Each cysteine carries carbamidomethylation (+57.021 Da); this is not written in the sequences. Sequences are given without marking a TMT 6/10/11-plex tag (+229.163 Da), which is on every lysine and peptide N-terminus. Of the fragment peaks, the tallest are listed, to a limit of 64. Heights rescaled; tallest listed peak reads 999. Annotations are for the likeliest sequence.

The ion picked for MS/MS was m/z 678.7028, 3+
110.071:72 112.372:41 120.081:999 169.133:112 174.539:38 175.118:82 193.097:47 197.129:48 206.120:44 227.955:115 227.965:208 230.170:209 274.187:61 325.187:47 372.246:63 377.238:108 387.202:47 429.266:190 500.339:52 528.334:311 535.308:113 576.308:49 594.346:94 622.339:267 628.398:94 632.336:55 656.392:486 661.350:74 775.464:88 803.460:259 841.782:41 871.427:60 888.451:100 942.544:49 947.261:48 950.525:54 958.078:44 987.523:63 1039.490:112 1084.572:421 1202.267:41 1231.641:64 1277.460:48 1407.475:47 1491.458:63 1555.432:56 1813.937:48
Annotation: y1 +R (175.118), y2 +V (274.187), y5 +QTE (632.336), y7 +QQ (888.451), y8 +V (987.523), y9 +P (1084.572), y10 +F (1231.641), b2 +AA (372.246), b3 +G (429.266), b4 +V (528.334), b5 +Q (656.392), b6 +F (803.460), b7 +F (950.525), y7-NH3 (871.427), a4 (500.339), a5 (628.398), a6 (775.464), int PV-CO (169.133), int PV (197.129), int PVQ (325.187), immonium F (120.081), intact tag (230.170)
Peptide candidates:
1. AAGVQFFPVQQQTEVR | 0.99
Modified residues: only the fixed ones
Elemental formula: C89[13C]4H145N24[15N]O26
Monoisotopic mass: 2033.0897 Da
Mass error: -1.5 ppm
Bonds covered: 11 of 15
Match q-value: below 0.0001
Neutral mass: 2033.087 Da
Order taken from the database: A1-A2, Q12-E14

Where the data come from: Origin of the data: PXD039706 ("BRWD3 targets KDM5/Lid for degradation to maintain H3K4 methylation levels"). Sample organism: Drosophila melanogaster. Sample details: material: embryos; time: 18-24 h after egg laying; extract: anti-HA immunoprecipitation; mixed conditions: BRWD3-HA IP and Oregon-R control IP, 3 replicates each. The digestion used trypsin. MS2 spectra: HCD, acquired on Orbitrap Fusion.